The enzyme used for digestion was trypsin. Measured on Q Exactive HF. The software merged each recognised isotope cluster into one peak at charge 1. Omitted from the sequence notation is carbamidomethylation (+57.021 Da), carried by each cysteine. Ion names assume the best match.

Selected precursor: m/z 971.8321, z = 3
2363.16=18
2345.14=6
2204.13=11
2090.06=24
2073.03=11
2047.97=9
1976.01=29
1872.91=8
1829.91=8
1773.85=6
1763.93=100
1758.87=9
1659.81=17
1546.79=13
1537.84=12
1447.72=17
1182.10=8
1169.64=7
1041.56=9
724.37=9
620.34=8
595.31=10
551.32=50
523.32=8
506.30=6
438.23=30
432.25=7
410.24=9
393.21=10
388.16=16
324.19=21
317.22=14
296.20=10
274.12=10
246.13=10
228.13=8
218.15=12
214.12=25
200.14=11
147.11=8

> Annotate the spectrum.
147.11 y1 +K, 218.15 y2 +A, 317.22 y3 +V, 432.25 y4 +D, 595.31 y5 +Y, 1041.56 y9, 1537.84 y13, 1763.93 y15 +PE, 1976.01 y17 +PD, 2090.06 y18 +N, 2363.16 y20 +CI, 1182.10 y20++, 324.19 b3 +(-17.03)-QLV, 438.23 b4 +N, 551.32 b5 +I, 200.14 y2-H2O, 2073.03 y18-NH3, 2345.14 y20-H2O, 296.20 a3, 410.24 a4, 523.32 a5, 214.12 internal-VN, 228.13 internal-NI, 246.13 internal-IC-CO, 274.12 internal-IC, 388.16 internal-NIC

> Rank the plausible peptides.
{"(-17.03)-QLVNICINPDPEKRPDIAYVYDVAK": "near certain"}

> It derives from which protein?
NEK6-subfamily protein kinase (Nek7, A0A9J7G443), residues 287 to 311 (shared; other genes: 1).

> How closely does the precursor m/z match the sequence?
m/z calculated: 971.8320. Resulting error: +0.1 ppm.

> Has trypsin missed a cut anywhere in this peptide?
The chain stayed uncut after K13, which makes 1.